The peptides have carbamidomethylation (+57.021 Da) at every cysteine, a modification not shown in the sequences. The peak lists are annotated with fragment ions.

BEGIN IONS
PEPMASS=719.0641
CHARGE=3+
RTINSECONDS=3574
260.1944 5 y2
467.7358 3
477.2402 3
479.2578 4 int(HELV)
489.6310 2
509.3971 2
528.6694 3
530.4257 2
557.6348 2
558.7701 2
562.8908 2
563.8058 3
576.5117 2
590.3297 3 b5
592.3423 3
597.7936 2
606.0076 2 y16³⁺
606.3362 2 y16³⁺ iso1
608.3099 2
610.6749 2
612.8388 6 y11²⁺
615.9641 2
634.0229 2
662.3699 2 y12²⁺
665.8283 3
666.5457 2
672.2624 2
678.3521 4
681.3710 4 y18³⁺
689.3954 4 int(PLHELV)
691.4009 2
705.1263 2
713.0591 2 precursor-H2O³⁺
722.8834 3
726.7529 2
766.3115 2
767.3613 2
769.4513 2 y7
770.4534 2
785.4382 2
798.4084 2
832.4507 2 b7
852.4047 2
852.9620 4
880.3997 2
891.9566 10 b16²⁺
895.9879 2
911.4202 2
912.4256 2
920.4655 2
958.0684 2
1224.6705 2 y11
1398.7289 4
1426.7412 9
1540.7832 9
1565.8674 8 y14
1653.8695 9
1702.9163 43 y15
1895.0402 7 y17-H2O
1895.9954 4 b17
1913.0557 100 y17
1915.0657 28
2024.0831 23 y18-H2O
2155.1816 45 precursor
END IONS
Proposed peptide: IEPLHELVPSRDPNANILK, fairly high, 90%
Modified residues: none
Chemical formula: C96H159N27O29
Monoisotopic mass: 2154.1797 Da
Matched intensity: 66%
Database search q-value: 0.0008
Residues whose order the peaks leave open: E6-L7, P9-D12, P13-N16, L18-K19

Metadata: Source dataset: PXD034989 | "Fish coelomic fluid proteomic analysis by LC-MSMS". Digestion enzyme: trypsin. Instrument for these spectra: timsTOF Pro.